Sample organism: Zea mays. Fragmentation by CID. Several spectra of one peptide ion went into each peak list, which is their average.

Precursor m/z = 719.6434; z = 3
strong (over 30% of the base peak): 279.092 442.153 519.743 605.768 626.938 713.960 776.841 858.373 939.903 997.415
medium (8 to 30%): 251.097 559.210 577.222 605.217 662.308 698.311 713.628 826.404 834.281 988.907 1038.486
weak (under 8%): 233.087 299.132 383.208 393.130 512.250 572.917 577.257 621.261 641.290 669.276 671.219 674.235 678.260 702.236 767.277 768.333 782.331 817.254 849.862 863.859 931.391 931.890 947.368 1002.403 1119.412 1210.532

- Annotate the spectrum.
  251.097 a2, 279.092 b2, 383.208 y3, 393.130 internal-YND, 442.153 b3, 512.250 y4, 519.743 y9^2, 577.222 a4, 577.257 y10^2, 605.217 b4, 605.768 y11^2, 626.938 y16^3, 641.290 y5, 662.308 y12^2, 698.311 y6, 702.236 b5-NH3, 713.628 prec-H2O^3, 713.960 prec-NH3^3, 768.333 y14-NH3^2, 776.841 y14^2, 817.254 b6-NH3, 826.404 y7, 834.281 b6, 849.862 y15-NH3^2, 858.373 y15^2, 931.391 y16-NH3^2, 931.890 y16-NH3^2 13C, 939.903 y16^2, 947.368 b7, 988.907 y17-NH3^2, 997.415 y17^2, 1038.486 y9, 1119.412 b9, 1210.532 y11

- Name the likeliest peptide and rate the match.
  YDYYNDLGDPDKGEEHAR
Reliability: very strong, 99%